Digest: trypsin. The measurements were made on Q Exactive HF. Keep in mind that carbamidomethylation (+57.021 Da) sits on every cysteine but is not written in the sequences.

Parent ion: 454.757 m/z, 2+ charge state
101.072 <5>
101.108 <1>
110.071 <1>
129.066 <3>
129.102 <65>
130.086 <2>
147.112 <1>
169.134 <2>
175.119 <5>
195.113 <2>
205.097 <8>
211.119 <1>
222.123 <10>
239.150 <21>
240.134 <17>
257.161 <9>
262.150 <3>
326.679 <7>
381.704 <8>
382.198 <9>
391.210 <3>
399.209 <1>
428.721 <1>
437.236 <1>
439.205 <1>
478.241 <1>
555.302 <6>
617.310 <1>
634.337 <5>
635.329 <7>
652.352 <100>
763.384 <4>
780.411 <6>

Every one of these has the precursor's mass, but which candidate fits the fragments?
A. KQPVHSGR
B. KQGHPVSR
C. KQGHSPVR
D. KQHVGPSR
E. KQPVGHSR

KQPVGHSR, option E. Matched ions (b and y): 6 for A, 6 for B, 6 for C, 6 for D and 8 for E.

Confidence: 99%
Ions assigned:
- y_6, 652.35
- b_2-H2O, 239.15
- b_2-NH3, 240.13
- b_2, 257.16
- y_7-NH3^2, 382.20
- y_7-H2O^2, 381.70
- y_6^2, 326.68
- y_6-NH3, 635.33
- y_5, 555.30
- y_7, 780.41
- y_1, 175.12
- y_6-H2O, 634.34
- immonium Q, 101.07
- y_7-NH3, 763.38
- y_2, 262.15
- PVGH internal, 391.21
- immonium H, 110.07
- y_4-NH3, 439.21
- a_1, 101.11
- y_3, 399.21
- PVGHS internal, 478.24